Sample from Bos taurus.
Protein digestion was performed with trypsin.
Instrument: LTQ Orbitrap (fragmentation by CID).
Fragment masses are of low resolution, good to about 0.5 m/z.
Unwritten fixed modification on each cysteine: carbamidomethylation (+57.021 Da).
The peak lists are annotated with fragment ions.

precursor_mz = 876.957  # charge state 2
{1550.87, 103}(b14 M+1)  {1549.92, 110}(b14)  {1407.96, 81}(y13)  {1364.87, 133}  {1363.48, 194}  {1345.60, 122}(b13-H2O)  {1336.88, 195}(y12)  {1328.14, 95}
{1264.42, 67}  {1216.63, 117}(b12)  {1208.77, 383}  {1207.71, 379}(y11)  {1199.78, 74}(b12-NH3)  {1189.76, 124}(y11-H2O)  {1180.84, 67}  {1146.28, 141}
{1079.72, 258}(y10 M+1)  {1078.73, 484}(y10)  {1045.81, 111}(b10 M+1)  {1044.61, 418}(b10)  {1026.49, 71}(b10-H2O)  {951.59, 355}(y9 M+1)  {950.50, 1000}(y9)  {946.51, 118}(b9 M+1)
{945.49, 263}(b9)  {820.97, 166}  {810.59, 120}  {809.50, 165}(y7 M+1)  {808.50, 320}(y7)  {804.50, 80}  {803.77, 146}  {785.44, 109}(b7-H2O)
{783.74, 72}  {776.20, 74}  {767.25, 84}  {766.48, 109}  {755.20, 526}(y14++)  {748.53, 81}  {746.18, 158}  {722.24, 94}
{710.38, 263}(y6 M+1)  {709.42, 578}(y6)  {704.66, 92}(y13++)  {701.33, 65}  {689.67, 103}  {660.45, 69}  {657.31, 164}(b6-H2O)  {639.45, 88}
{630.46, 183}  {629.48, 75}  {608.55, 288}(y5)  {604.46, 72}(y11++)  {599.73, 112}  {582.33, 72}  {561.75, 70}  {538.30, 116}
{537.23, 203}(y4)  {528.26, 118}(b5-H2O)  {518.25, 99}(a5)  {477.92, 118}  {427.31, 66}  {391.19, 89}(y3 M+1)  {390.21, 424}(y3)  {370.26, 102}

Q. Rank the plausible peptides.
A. MLTAEEKAAVTAFWGK
Match probability: 0.99

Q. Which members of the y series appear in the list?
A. y3, y4, y5, y6, y7, y9, y10, y11, y12, y13 and y14.